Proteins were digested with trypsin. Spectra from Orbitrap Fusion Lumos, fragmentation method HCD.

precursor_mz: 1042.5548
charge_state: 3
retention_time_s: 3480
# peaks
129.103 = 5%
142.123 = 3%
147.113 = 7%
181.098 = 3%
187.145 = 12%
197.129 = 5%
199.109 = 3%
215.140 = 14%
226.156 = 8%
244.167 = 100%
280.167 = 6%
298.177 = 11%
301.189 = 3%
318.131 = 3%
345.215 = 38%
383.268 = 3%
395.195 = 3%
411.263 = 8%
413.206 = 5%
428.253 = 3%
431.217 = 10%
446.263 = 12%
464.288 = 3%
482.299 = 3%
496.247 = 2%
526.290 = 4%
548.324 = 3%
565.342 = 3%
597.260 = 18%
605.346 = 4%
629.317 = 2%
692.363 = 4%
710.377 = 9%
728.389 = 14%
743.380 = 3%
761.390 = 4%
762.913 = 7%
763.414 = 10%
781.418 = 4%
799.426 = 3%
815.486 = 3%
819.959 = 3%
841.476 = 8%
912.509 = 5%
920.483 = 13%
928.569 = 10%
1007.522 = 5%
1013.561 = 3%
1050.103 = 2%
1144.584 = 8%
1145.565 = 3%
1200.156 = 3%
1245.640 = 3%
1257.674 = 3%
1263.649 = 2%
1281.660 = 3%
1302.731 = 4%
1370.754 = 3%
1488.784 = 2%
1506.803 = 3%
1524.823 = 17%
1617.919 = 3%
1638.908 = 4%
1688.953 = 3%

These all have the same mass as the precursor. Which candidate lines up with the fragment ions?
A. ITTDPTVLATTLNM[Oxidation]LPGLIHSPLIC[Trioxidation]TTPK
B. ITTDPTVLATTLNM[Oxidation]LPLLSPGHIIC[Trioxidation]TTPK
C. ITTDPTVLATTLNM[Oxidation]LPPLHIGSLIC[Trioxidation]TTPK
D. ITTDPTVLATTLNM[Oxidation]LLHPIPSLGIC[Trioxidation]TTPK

A; ITTDPTVLATTLNM[Oxidation]LPGLIHSPLIC[Trioxidation]TTPK. Tally of matched b and y ions: 21 for A, 16 for B, 16 for C and 16 for D.

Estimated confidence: 0.90
Peak assignments:
129.10,y1-H2O
147.11,y1
181.10,int. PT-H2O
187.15,a2
197.13,b2-H2O
199.11,int. PT
215.14,b2
226.16,y2-H2O
244.17,y2
298.18,b3-H2O
318.13,int. TTD
345.22,y3
411.26,int. PTVL
413.21,b4-H2O
428.25,y4-H2O
431.22,b4
446.26,y4
482.30,int. PTVLA
597.26,y5
605.35,int. PGLIHS
629.32,b6
710.38,b7-H2O
728.39,b7
762.91,y14^2+
763.41,y14^2+ M+1
841.48,b8
912.51,b9
920.48,y8
1007.52,y9
1013.56,b10
1144.58,y10
1200.16,b23-NH3^2+
1257.67,y11
1370.75,y12
1488.78,b14
1506.80,y28^2+
1524.82,y14